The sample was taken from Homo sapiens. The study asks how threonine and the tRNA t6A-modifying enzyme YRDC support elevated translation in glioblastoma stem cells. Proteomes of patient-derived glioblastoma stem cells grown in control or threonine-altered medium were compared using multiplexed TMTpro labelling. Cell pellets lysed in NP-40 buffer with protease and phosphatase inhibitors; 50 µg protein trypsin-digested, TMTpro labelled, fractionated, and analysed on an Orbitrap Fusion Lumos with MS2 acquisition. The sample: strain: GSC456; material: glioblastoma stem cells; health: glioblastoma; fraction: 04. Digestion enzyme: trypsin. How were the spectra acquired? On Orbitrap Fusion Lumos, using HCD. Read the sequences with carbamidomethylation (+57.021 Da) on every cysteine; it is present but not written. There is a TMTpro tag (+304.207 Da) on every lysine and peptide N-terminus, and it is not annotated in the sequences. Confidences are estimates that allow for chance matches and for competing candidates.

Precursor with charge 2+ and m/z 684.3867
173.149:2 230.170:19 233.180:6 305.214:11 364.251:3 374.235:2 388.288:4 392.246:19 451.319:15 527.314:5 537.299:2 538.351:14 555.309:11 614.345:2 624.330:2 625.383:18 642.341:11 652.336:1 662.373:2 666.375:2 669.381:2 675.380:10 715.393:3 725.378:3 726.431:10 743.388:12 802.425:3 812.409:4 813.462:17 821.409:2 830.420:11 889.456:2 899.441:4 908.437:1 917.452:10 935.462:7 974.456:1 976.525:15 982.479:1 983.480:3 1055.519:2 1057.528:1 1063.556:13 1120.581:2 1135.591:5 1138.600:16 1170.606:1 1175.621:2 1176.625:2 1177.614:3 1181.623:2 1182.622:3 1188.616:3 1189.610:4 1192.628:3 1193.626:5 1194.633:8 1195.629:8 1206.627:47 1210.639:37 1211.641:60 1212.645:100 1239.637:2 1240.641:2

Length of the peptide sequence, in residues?
Length: 7 residues.

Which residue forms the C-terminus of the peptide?
Residue: lysine (K).

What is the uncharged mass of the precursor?
Take the m/z, subtract 1.00728, multiply what remains by 2, and you get 1366.759 Da.

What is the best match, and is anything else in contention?
#1 SYSTSSK | 0.99

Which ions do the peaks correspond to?
305.214 -> tag ion | 364.251 -> a(1) | 392.246 -> b(1) | 451.319 -> y(1) | 527.314 -> a(2) | 537.299 -> b(2)-H2O | 538.351 -> y(2) | 555.309 -> b(2) | 614.345 -> a(3) | 624.330 -> b(3)-H2O | 625.383 -> y(3) | 642.341 -> b(3) | 675.380 -> p-H2O(2+) | 715.393 -> a(4) | 725.378 -> b(4)-H2O | 726.431 -> y(4) | 743.388 -> b(4) | 802.425 -> a(5) | 812.409 -> b(5)-H2O | 813.462 -> y(5) | 830.420 -> b(5) | 889.456 -> a(6) | 899.441 -> b(6)-H2O | 917.452 -> b(6) | 976.525 -> y(6)

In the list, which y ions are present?
y1, y2, y3, y4, y5 and y6.

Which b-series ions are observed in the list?
b1, b2, b3, b4, b5 and b6.